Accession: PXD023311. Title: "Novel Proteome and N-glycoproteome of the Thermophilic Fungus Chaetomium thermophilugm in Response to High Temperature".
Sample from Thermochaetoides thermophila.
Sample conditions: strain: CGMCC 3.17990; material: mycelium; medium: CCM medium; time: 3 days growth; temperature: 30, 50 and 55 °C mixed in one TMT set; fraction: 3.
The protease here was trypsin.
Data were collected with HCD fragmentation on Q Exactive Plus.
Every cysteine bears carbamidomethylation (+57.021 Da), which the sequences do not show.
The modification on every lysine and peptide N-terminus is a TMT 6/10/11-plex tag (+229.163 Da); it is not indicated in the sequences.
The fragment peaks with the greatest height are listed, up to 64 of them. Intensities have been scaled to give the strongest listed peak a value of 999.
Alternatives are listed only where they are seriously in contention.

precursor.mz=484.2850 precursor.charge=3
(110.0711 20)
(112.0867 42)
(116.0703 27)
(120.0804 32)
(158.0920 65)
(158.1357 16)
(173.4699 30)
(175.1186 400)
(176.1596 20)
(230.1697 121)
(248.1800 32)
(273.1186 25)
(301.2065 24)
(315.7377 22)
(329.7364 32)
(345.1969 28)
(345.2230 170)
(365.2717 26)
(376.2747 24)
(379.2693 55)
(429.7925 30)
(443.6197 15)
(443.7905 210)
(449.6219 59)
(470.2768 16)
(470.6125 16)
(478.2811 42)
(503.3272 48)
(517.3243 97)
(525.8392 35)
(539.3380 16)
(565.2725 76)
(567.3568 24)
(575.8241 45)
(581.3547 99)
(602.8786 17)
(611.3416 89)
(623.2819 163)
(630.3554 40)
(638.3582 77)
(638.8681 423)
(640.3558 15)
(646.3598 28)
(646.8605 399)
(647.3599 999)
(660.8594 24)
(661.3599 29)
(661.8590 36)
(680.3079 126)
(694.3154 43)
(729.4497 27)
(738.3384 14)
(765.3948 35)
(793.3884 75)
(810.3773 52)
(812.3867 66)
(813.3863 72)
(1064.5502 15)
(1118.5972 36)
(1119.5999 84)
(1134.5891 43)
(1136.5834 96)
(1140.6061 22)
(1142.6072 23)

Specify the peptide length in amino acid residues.
Length: 8 residues.

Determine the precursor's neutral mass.
Subtract 1.00728 from the m/z and multiply the result by 3: 1449.833 Da.

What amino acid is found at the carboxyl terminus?
R, arginine.

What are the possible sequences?
AKVEFQDR (confidence 0.99)

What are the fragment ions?
112.0867: immonium R-NH3; 120.0804: immonium F; 158.0920: y1-NH3; 175.1186: y1; 230.1697: whole tag; 273.1186: y2-NH3; 301.2065: b1; 329.7364: b2++; 379.2693: b3++; 443.7905: b4++; 478.2811: precursor-H2O+++; 517.3243: b5++; 565.2725: y4; 575.8241: y7++; 581.3547: b6++; 630.3554: b7-NH3++; 638.8681: b7++; 694.3154: y5; 793.3884: y6

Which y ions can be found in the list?
y1, y4, y5, y6 and y7.

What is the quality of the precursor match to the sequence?
The m/z calculates to 484.2855, so the error is -1.0 ppm.

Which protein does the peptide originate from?
Uncharacterized protein (CTHT_0060070, G0SEX8, Chaetomium thermophilum), residues 258 to 265.